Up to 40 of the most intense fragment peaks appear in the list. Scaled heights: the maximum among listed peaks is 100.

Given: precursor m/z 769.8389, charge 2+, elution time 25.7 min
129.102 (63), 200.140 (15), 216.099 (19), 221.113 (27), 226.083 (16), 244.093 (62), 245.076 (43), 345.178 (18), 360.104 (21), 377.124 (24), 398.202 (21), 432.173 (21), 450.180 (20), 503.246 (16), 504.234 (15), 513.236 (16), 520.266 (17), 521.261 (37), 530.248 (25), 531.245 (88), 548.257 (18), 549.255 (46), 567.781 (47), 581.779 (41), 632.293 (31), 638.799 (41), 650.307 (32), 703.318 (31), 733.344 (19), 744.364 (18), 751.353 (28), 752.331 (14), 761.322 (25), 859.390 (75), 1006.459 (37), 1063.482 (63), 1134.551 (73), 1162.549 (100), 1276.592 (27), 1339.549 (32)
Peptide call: AKGDRSEDFGVNED
Confidence: 0.99
Lower-ranked matches: none close
PTMs: none
Formula: C62H95N19O27
Monoisotopic mass: 1537.6645 Da
Error: -0.8 ppm
Share of listed intensity explained: 54%
Source protein: Annexin A1 (ANXA1, P04083)
Stretches of unproven order: A1-K2, G3-E7
Ions assigned:
| m/z | ion |
|---|---|
| 200.140 | b2 |
| 216.099 | int(NE-CO) |
| 226.083 | int(NE-H2O) |
| 244.093 | int(NE) |
| 245.076 | y2-H2O |
| 360.104 | y3-NH3 |
| 581.779 | b11 2+ |
| 638.799 | b12 2+ |
| 703.318 | b13 2+ |
| 744.364 | b7 |
| 761.322 | parent-NH3 2+ |
| 859.390 | b8 |
| 1006.459 | b9 |
| 1063.482 | b10 |
| 1134.551 | a11 |
| 1162.549 | b11 |
| 1276.592 | b12 |
| 1339.549 | y12 |

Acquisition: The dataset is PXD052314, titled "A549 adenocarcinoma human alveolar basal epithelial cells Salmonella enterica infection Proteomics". Organisms in this study: Escherichia coli and Homo sapiens. The study asks whether proteasome-derived peptides act as antimicrobial defense peptides and how proteasome composition changes during bacterial infection. A549 lung epithelial cells were infected with Salmonella enterica for 1 or 4 hours in triplicate and analysed by whole-cell shotgun proteomics, peptidomics of proteasome-derived peptides (MAPP) and proteasome pull-down proteomics. Sample conditions: strain: A549; material: cells. The samples were not digested with a protease. Note that the data were acquired on Orbitrap Exploris 480 with HCD fragmentation.